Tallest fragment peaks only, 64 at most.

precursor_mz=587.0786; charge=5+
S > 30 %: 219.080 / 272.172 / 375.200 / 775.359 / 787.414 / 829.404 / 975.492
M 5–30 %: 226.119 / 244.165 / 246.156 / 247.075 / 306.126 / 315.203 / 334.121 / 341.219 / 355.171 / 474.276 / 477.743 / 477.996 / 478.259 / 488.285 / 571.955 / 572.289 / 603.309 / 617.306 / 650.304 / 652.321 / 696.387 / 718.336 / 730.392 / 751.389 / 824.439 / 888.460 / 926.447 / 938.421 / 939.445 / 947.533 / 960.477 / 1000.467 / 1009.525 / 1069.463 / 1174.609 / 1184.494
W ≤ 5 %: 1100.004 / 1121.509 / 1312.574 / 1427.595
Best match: DMAQSIYRPSKNLDKDMYGDDLEAR
Estimated confidence: 99%
PTMs: none; Chemical formula: C123H195N35O44S2; Calculated monoisotopic mass: 2930.3539 Da; Mass error: +0.9 ppm; Matched intensity: 39%; Bonds covered: 13 of 24; Taxon: Mus musculus; Observed mass: 2930.357 Da
Peaks accounted for: y2 at 246.156, y3 at 375.200, y4 at 488.285, y5 at 603.309, y6 at 718.336, y7 at 775.359, y8 at 938.421, y9 at 1069.463, y10 at 1184.494, y11 at 1312.574, y21+++ at 829.404, y24+++ at 939.445, b2 at 247.075, a2 at 219.080

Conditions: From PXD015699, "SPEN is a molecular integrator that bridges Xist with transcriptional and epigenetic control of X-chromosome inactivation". The sample was obtained from Mus musculus. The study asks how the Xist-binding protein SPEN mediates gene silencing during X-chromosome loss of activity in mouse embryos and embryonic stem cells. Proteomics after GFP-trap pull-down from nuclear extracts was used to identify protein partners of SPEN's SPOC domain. Protein cleavage by trypsin. Note that the data were acquired on Q Exactive HF-X with HCD fragmentation.